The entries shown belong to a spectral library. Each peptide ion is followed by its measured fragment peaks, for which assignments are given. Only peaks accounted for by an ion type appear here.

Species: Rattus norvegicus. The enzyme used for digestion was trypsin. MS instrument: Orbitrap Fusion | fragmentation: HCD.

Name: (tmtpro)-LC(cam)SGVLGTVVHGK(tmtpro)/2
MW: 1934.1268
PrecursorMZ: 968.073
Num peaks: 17
305.215 68 intact tag
390.304 25 a1
418.299 59 b1
451.320 92 y1
508.342 100 y2
578.329 23 b2
645.400 98 y3
722.383 27 b4
744.469 43 y4
793.456 20 a5
821.451 40 b5
934.535 24 b6
1001.607 25 y7
1092.604 18 b8
1114.690 28 y8
1191.671 23 b9
1290.740 31 b10
Est. probability: 0.99

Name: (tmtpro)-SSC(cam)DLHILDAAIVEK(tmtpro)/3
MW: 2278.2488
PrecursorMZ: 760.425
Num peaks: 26
223.155 7 int LH-CO
251.150 10 int LH
305.214 14 intact tag
364.234 4 int LHI
371.192 5 int LDAA
392.246 4 b1
451.320 39 y1
479.261 4 int DLHI
502.743 100 b6 2+
559.285 36 b7 2+
562.352 5 y2-H2O
580.362 26 y2
615.827 9 b8 2+
673.340 43 b9 2+
679.430 33 y3
708.859 20 b10 2+
744.378 10 b11 2+
754.336 58 b4
792.514 13 y4
839.424 5 a5
863.551 9 y5
867.419 69 b5
934.588 6 y6
1004.479 4 b6
1049.614 6 y7
1162.699 9 y8
Est. probability: 0.99